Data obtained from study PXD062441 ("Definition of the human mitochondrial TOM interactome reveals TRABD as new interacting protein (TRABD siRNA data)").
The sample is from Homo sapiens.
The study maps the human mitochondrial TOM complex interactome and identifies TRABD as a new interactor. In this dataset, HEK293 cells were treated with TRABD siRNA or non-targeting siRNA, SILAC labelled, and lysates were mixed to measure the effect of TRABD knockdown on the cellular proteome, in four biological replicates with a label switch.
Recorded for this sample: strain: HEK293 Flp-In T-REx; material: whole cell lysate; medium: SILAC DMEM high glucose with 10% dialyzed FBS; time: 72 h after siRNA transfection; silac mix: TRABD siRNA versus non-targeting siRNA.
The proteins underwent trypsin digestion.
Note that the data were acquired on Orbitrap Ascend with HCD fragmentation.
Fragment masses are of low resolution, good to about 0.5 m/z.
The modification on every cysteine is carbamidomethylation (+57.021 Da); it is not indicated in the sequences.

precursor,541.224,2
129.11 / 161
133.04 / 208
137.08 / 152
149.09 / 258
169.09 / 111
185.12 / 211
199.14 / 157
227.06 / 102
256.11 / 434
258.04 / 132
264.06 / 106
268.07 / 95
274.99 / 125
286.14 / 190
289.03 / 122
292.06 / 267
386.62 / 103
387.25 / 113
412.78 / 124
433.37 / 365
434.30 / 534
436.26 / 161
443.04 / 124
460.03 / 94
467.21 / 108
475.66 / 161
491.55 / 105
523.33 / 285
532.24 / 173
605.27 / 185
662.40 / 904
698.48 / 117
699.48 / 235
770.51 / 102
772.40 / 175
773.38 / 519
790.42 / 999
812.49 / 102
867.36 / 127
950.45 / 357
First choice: MCQGGDFTR[Label:13C(6)15N(4)]
Probability: 99%
Chemical formula: C36[13C]6H66N10[15N]4O15S2 | Intensity explained: 51% | Cleavages seen: 7 of 8 | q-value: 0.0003
Peaks accounted for: y1 (185.12) | y2 (286.14) | y3 (433.37) | y5 (605.27) | y6 (662.40) | y7 (790.42) | y8 (950.45) | y8^2 (475.66) | b2 (292.06) | y7-H2O (772.40) | y7-NH3 (773.38) | a2 (264.06) | prec-H2O^2 (532.24)